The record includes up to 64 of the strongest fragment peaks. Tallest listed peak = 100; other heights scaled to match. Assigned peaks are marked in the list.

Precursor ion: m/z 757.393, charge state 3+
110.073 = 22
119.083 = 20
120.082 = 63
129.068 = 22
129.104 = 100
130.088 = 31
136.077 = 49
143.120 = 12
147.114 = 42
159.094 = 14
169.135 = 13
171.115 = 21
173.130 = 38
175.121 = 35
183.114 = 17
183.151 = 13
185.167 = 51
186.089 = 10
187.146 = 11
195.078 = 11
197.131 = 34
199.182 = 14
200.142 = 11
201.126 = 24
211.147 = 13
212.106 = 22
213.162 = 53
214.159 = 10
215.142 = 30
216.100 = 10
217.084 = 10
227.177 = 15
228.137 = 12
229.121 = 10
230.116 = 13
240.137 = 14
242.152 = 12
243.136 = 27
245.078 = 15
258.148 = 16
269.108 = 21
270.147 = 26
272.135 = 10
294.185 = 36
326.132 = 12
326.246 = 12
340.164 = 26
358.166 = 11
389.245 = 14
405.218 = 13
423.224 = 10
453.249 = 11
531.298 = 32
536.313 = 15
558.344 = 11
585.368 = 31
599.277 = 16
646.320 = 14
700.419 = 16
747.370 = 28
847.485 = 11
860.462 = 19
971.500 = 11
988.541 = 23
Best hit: no confident match
Precursor neutral mass: 2269.157 Da

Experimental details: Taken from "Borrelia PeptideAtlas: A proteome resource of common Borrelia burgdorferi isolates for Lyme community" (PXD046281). The sample analysed here came from Borreliella burgdorferi. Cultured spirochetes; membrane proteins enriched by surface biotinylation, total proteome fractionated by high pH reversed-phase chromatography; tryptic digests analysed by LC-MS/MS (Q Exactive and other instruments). Conditions of this sample: strain: B31; time: stationary phase; method: Q Exactive.